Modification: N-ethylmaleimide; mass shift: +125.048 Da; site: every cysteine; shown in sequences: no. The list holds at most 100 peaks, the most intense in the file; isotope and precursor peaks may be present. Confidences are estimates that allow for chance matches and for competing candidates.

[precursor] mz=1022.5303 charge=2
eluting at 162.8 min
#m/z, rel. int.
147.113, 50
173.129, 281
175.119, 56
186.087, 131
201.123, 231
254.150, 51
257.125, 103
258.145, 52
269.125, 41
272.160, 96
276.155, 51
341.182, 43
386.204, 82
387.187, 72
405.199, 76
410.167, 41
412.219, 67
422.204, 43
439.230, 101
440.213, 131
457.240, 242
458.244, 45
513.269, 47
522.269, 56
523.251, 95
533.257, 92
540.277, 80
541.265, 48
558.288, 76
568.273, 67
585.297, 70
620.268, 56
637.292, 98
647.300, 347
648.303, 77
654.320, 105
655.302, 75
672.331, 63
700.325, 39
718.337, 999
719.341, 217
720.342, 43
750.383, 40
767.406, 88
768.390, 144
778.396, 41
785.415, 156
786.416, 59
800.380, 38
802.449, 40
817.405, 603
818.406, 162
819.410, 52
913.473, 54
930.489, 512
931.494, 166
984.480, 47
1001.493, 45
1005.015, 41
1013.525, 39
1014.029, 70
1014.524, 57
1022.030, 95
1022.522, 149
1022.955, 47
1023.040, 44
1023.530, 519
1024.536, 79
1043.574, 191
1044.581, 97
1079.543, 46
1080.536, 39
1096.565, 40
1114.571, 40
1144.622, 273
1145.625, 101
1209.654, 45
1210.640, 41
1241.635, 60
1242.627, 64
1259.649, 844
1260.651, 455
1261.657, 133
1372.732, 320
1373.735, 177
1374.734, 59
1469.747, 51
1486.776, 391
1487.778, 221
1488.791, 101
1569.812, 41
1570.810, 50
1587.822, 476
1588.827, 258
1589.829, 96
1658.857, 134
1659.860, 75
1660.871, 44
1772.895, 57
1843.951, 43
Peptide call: SIANATNIDTLLVANQEEK
Est. probability: 0.99
Molecular formula: C86H146N24O33
Precursor mass error: -1.2 ppm
Matched intensity: 84%
Backbone bonds with an ion: 17 of 18
Measured neutral mass: 2043.046 Da
Residues whose order the peaks leave open: S1-I2
Marked peaks:
mz,ion
147.11,y1
173.13,a2
186.09,AN internal
201.12,b2
254.15,b3-H2O
257.13,ANA internal
258.15,y2-H2O
272.16,b3
276.16,y2
386.20,b4
387.19,y3-H2O
405.20,y3
439.23,b5-H2O
440.21,b5-NH3
457.24,b5
458.24,b5 M+1
533.26,y4
540.28,b6-H2O
541.27,b6-NH3
558.29,b6
647.30,y5
648.30,y5 M+1
654.32,b7-H2O
655.30,b7-NH3
672.33,b7
700.33,y6-H2O
718.34,y6
719.34,y6 M+1
720.34,y6 M+2
767.41,b8-H2O
768.39,b8-NH3
785.42,b8
786.42,b8 M+1
800.38,y7-NH3
817.41,y7
818.41,y7 M+1
819.41,y7 M+2
930.49,y8
931.49,y8 M+1
1001.49,b10
1013.53,p-H2O^2+
1014.03,p-H2O^2+ M+1
1014.52,p-H2O^2+ M+2
1043.57,y9
1044.58,y9 M+1
1096.57,b11-H2O
1114.57,b11
1144.62,y10
1145.63,y10 M+1
1209.65,b12-H2O
1210.64,b12-NH3
1241.64,y11-H2O
1242.63,y11-NH3
1259.65,y11
1260.65,y11 M+1
1261.66,y11 M+2
1372.73,y12
1373.74,y12 M+1
1374.73,y12 M+2
1469.75,y13-NH3
1486.78,y13
1487.78,y13 M+1
1488.79,y13 M+2
1569.81,y14-H2O
1570.81,y14-NH3
1587.82,y14
1588.83,y14 M+1
1589.83,y14 M+2
1658.86,y15
1659.86,y15 M+1
1660.87,y15 M+2
1772.90,y16
1843.95,y17

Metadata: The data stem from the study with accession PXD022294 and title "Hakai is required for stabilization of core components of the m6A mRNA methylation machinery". organism=Drosophila melanogaster. Digestion enzyme: trypsin. Instrument: Q Exactive Plus, HCD.